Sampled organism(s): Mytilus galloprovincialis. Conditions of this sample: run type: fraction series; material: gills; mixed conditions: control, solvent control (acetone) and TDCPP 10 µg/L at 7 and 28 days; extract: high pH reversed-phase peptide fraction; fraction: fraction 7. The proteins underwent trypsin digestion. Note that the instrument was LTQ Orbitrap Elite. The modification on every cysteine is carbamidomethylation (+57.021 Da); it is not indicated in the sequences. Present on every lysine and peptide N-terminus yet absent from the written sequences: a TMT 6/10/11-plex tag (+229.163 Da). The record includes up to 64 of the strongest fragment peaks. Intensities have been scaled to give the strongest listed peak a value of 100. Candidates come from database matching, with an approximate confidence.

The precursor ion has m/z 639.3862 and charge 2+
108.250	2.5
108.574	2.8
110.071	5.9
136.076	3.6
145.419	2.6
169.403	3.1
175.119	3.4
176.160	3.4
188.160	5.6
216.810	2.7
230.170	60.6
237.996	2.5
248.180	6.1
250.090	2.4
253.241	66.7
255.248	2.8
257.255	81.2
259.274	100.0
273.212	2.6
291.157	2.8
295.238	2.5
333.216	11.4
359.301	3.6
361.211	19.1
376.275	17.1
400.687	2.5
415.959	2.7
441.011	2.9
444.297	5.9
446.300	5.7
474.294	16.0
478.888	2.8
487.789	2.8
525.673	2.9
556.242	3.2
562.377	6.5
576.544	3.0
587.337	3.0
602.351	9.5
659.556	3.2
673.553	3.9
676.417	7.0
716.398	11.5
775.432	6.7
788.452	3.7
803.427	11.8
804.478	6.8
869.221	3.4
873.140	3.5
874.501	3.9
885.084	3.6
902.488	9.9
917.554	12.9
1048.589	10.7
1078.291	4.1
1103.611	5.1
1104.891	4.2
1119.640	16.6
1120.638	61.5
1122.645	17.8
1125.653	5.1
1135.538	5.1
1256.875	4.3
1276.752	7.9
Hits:
* MLQNSVK - 99%
Mods: only the fixed ones; Formula: C50[13C]8H102N12[15N]2O15S; Precursor error: -0.0 ppm; Share of listed intensity explained: 30%; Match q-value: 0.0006; Protein: Dynein heavy chain, axonemal (MGAL_10B033360, A0A8B6BDQ5); Measured neutral mass: 1276.758 Da
Annotation: whole tag 230.17; a(1) 333.22; b(1) 361.21; y(1) 376.28; a(2) 446.30; b(2) 474.29; y(3) 562.38; b(3) 602.35; y(4) 676.42; b(4) 716.40; a(5) 775.43; b(5) 803.43; y(5) 804.48; a(6) 874.50; b(6) 902.49; y(6) 917.55